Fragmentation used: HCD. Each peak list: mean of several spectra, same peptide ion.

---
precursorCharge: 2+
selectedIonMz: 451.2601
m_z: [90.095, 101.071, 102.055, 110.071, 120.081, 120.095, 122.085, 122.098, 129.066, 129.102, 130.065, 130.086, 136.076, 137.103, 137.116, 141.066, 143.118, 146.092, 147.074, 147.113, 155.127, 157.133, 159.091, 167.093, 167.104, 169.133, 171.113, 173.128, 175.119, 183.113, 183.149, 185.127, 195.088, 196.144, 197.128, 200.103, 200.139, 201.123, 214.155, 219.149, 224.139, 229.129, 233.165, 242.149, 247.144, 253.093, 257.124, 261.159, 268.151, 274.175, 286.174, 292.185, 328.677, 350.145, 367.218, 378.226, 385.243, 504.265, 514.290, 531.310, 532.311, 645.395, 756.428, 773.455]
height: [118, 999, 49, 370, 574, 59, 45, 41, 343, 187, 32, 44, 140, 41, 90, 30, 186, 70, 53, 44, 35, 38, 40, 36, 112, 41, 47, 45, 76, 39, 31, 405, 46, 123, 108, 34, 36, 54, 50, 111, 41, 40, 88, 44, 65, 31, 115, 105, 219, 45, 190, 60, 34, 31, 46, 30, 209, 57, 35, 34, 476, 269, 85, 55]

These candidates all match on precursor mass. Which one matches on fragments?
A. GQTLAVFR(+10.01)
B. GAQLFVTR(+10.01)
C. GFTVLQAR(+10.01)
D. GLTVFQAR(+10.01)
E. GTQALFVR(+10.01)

GAQLFVTR(+10.01), option B.

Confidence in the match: 0.99
Interpreted peaks:
101.071 a2
120.081 immonium F
129.066 b2
173.128 internal VT-CO
183.113 internal VT-H2O
185.127 y1
200.103 internal AQ
201.123 internal VT
214.155 internal QL-CO
219.149 internal FV-CO
229.129 a3
233.165 internal LF-CO
242.149 internal QL
247.144 internal FV
257.124 b3
261.159 internal LF
286.174 y2
378.226 y6-H2O++
385.243 y3
532.311 y4
645.395 y5
756.428 y6-NH3
773.455 y6